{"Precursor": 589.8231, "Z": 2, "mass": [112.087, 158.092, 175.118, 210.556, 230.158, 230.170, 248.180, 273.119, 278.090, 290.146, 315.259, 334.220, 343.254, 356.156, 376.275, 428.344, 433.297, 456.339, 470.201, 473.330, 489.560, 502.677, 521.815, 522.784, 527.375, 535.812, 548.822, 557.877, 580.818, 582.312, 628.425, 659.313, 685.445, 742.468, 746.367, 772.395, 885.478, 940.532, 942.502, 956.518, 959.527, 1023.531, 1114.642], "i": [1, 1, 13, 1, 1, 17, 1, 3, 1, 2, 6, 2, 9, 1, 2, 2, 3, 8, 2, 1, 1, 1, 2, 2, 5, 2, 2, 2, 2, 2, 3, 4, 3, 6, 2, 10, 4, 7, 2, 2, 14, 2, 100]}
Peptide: (tmt)-LLATGGM(ox)DR 99%
Mods: a TMT 6/10/11-plex tag on the N-terminus and oxidation on M7
Calculated mass: 1177.6328 Da
Backbone bonds with an ion: 8 of 8
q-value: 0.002
Measured neutral mass: 1177.632 Da
Labelled peaks: 112.087 (imm(R-NH3)), 158.092 (y1-NH3), 175.118 (y1), 230.170 (whole tag), 273.119 (y2-NH3), 290.146 (y2), 315.259 (a1), 343.254 (b1), 428.344 (a2), 456.339 (b2), 527.375 (b3), 580.818 (p-H2O^2+), 628.425 (b4), 659.313 (y7-CH4SO), 685.445 (b5), 742.468 (b6), 772.395 (y8-CH4SO), 940.532 (b8-CH4SO)

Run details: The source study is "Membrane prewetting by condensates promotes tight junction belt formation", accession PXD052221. The sample was prepared from Canis lupus familiaris. Experimental condition: strain: MDCK-II. The enzyme used for digestion was trypsin. Data acquired on Orbitrap Fusion Lumos.